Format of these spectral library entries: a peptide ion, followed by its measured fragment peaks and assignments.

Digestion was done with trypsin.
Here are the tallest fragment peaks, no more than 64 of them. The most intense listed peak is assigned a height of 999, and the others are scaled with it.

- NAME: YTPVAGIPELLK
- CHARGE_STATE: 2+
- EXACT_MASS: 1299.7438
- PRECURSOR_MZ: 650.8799
ProductMz             relative abundance    Ion
91.054                15
102.055               19                    imm E
104.053               42
115.087               15
120.081               64
129.102               109                   y(1)-H2O
130.086               83                    y(1)-NH3
136.076               227                   imm Y
147.113               162                   y(1)
166.086               14
169.133               999                   int. PV-CO
171.113               18                    int. VA
175.087               19
192.102               265
197.128               482                   int. PV
197.147               16
199.108               36                    int. TP
202.086               17
206.100               18
214.154               15
227.103               87                    int. PE
237.123               300                   a(2)
243.134               20                    int. EL
244.129               16
247.108               17                    b(2)-H2O
251.121               97
260.197               88                    y(2)
265.118               115                   b(2)
268.166               135                   int. PVA
277.118               18
279.115               45
325.187               125                   int. PVAG
340.186               144                   int. IPE
344.160               18                    b(3)-H2O
373.281               74                    y(3)
410.276               79
425.276               15
438.270               94                    int. PVAGI
453.270               62                    int. IPEL
468.243               13
508.289               16
510.294               14
514.270               15                    b(5)-H2O
518.824               16                    y(10)(2+)
519.325               17                    y(10)(2+) isotope
581.333               52
599.375               519                   y(5)
664.365               17
694.408               19
712.460               44                    y(6)
722.418               21
769.483               243                   y(7)
777.447               17
778.454               19
808.383               15
823.460               17
840.519               777                   y(8)
890.522               13
894.500               57
925.437               46
926.441               84
939.589               154                   y(9)
1023.537              66
1036.641              159                   y(10)
ID confidence: secure, 99%

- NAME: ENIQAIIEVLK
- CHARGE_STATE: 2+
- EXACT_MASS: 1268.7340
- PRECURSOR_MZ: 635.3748
ProductMz             relative abundance    Ion
88.039                45
89.060                65
101.071               245                   imm Q
102.055               419                   a(1)
103.054               49
110.072               295
120.081               733
129.102               418                   y(1)-H2O
130.065               48
130.087               101                   y(1)-NH3
131.118               75
133.044               51
133.086               52
136.076               194
141.102               71
147.113               336                   y(1)
169.097               49
181.061               98
183.114               69
183.150               71
185.128               49                    int. AI
187.108               72
199.071               65
200.103               69                    int. QA
200.139               77
201.123               65
204.136               52
209.056               75
213.160               52                    int. VL
214.154               52                    int. IQ-CO
216.099               92                    a(2)
226.082               628                   b(2)-H2O
227.066               102                   b(2)-NH3
242.150               213                   int. IQ
243.133               160                   int. IE
244.093               999                   b(2)
254.148               44
260.198               321                   y(2)
274.117               49
294.145               393
295.176               57
298.210               62
311.171               366
313.187               169                   int. IQA
326.172               77
339.167               326                   b(3)-H2O
342.202               100                   int. IEV
357.179               59                    b(3)
359.265               228                   y(3)
387.271               84
427.253               92                    int. AIIE
455.286               61                    int. IIEV
467.227               94                    b(4)-H2O
488.310               282                   y(4)
526.326               163
538.271               167
538.541               56
601.395               374                   y(5)
714.476               208                   y(6)
743.933               47
785.514               527                   y(7)
877.454               64
896.539               207                   y(8)-NH3
913.573               317                   y(8)
ID confidence: secure, 99%